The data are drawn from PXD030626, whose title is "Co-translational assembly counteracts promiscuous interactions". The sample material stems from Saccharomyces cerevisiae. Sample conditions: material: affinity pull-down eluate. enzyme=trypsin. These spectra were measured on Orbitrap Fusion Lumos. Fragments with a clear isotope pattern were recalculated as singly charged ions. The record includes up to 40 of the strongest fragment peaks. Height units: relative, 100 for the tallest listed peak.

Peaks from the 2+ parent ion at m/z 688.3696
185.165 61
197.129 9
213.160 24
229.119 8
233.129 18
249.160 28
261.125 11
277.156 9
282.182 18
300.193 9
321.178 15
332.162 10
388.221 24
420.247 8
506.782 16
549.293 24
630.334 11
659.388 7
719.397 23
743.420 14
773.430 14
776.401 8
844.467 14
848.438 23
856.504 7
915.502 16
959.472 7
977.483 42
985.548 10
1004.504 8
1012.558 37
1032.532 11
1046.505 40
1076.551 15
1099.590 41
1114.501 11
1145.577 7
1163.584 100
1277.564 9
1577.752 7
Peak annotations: a2 at 185.165; b2 at 213.160; VE internal at 229.119; b3-18 at 282.182; b3 at 300.193; y3 at 321.178; y4 at 420.247; y5 at 549.293; y7 at 719.397; y8 at 848.438; y9-18 at 959.472; y9 at 977.483; y10 at 1076.551; y11-18 at 1145.577; y11 at 1163.584
Potential peptides:
* VISVEEGIEVSSK, confident
PTMs: none | Molecular formula: C59H102N14O23 | Monoisotopic mass: 1374.7242 Da | Error: +0.3 ppm | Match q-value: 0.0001 | Protein match: Ras-related protein RSR1 (RSR1, P13856) | Observed mass: 1374.725 Da | Order not fixed by the main ion series: V1-I2, G7-I8, S11-K13